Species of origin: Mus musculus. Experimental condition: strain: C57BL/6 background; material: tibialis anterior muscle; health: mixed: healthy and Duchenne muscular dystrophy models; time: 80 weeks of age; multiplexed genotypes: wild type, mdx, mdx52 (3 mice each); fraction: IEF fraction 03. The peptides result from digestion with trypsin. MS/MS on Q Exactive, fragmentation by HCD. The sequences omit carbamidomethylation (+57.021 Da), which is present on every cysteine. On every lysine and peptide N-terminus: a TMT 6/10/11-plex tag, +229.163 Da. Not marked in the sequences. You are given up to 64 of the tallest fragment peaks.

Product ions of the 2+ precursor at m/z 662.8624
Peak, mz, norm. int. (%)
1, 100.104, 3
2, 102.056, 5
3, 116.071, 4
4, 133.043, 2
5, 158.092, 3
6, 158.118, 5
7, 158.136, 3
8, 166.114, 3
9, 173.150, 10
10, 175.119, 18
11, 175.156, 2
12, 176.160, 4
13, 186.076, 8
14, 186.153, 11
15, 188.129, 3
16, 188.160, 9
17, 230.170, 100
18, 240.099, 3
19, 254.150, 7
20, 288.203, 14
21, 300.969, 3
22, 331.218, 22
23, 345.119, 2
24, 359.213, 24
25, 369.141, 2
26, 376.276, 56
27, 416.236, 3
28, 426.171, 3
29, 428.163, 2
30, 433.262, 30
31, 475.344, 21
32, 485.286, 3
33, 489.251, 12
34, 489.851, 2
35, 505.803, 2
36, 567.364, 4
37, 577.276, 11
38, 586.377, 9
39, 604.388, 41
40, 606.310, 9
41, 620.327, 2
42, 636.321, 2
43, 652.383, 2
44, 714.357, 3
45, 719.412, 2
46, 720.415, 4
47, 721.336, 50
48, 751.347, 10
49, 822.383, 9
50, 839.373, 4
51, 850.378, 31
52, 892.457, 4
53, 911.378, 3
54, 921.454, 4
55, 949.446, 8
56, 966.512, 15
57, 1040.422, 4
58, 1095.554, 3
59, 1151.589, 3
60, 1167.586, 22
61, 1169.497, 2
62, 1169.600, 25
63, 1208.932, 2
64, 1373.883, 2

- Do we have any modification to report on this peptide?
  Yes, modified as follows: oxidation to kynurenine on W3.

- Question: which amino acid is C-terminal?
  That is lysine (K).

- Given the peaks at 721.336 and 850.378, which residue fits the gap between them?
  Delta = 129.042; match: glutamate (E) (residue mass 129.043).

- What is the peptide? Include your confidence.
  EGW(+3.99)DEVK
Reliability: 90%

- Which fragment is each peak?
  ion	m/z
y1	376.276
y2	475.344
y3	604.388
y4	719.412
y6	966.512
b1	359.213
b2	416.236
b3	606.310
b4	721.336
b5	850.378
b6	949.446
y3-H2O	586.377
y5-NH3	892.457
a1	331.218
a5	822.383
a6	921.454
imm(E)	102.056
cleaved tag	230.170

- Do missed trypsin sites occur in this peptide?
  There are none.

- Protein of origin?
  Nebulin (Neb, A0A571BF58), residues 4699 to 4705.